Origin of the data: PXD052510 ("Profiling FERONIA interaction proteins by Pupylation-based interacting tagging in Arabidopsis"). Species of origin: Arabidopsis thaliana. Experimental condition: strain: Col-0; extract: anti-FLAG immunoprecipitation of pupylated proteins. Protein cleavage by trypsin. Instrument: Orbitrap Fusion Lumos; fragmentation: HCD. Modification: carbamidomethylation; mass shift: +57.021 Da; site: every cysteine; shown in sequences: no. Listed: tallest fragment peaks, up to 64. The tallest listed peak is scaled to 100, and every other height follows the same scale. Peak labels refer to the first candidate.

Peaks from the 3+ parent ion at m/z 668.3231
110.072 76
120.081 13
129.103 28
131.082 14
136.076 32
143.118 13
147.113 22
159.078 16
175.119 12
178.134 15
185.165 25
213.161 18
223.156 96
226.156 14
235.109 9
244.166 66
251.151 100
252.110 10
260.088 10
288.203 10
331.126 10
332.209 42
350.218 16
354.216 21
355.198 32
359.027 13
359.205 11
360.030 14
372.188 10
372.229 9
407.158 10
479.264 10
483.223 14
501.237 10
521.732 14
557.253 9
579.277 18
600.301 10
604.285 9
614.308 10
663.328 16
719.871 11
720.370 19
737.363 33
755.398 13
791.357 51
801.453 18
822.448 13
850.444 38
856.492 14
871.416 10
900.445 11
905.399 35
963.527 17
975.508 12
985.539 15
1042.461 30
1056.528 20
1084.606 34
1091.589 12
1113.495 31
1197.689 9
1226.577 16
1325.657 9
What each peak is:
mz,ion
175.119,y1
579.277,y5
791.357,y7
905.399,y8
1042.461,y9
521.732,y9++
1113.495,y10
557.253,y10++
1226.577,y11
1325.657,y12
663.328,y12++
719.871,y13++
755.398,y14++
159.078,b2
331.126,b4
359.205,y3-H2O
131.082,a2
260.088,internal SGD
407.158,internal GDYA
110.072,immonium H
136.076,immonium Y
Best match: ASGDYAIVIAHNPDSDTTR
Confidence: 99%
Modifications: none
Calculated mass: 2001.9392 Da
Error: +4.1 ppm
Intensity explained: 32%
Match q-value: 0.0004
Species: Arabidopsis thaliana
Observed mass: 2001.947 Da
Stretches of unproven order: A1-S2, G3-D4, P13-D14, S15-T18